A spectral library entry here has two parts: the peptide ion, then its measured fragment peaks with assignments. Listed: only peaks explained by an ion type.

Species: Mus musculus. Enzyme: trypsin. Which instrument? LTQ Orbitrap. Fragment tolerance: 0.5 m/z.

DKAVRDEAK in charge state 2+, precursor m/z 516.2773
218.0  19 [y2]
226.0  8 [b2-H2O]
297.1  2 [b3-H2O]
315.1  3 [b3]
329.2  10 [y3-H2O]
347.3  7 [y3]
458.9  100 [y8++]
507.5  62 [precursor-H2O++]
570.4  5 [b5]
685.3  20 [b6]
686.3  5 [b6 isotope]
699.4  6 [y6-H2O]
717.3  8 [y6]
718.5  3 [y6 isotope]
770.4  9 [y7-H2O]
788.4  19 [y7]
814.4  35 [b7]
815.4  14 [b7 isotope]
885.6  11 [b8]
886.6  7 [b8 isotope]
Estimated probability: 99%

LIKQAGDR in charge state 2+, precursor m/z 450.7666
175.0  11 [y1]
199.1  18 [a2]
227.1  6 [b2]
272.1  3 [y2-H2O]
329.1  12 [y3-H2O]
337.8  100 [y6++]
347.1  9 [y3]
355.2  3 [b3]
394.2  18 [y7++]
418.2  23 [y4]
419.3  6 [y4 isotope]
441.9  33 [precursor-H2O++]
483.3  13 [b4]
484.3  2 [b4 isotope]
528.3  4 [y5-H2O]
529.2  8 [y5-NH3]
530.3  3 [y5-NH3 isotope]
546.2  51 [y5]
547.2  13 [y5 isotope]
554.4  3 [b5]
674.3  54 [y6]
675.3  14 [y6 isotope]
726.5  7 [b7]
727.4  2 [b7 isotope]
Estimated probability: 99%

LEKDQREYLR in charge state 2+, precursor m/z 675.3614
424.0  31 [y6-H2O++]
432.8  100 [y6++]
451.2  13 [y3]
452.2  3 [y3 isotope]
468.3  3 [b4-H2O]
486.2  10 [b4]
490.3  10 [y7++]
545.8  9 [y8-H2O++ or y8-NH3++]
554.5  63 [y8++]
562.3  3 [y4-H2O]
580.3  8 [y4]
581.2  3 [y4 isotope]
770.4  3 [b6]
847.5  4 [y6-NH3]
848.5  3 [y6-NH3 isotope]
864.5  12 [y6]
865.5  4 [y6 isotope]
871.5  3 [a7]
899.5  7 [b7]
900.7  3 [b7 isotope]
962.5  4 [y7-NH3]
963.4  2 [y7-NH3 isotope]
1062.5  3 [b8]
1147.6  4 [a9]
1175.7  12 [b9]
1176.6  6 [b9 isotope]
Estimated probability: 99%

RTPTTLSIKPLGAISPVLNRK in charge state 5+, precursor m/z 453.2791
399.2  5 [y3-H2O]
446.2  97 [b13+++]
502.8  10 [y14+++]
528.0  4 [y10++]
531.8  100 [y15+++]
557.3  10 [b5]
569.5  22 [y16+++]
Estimated probability: 99%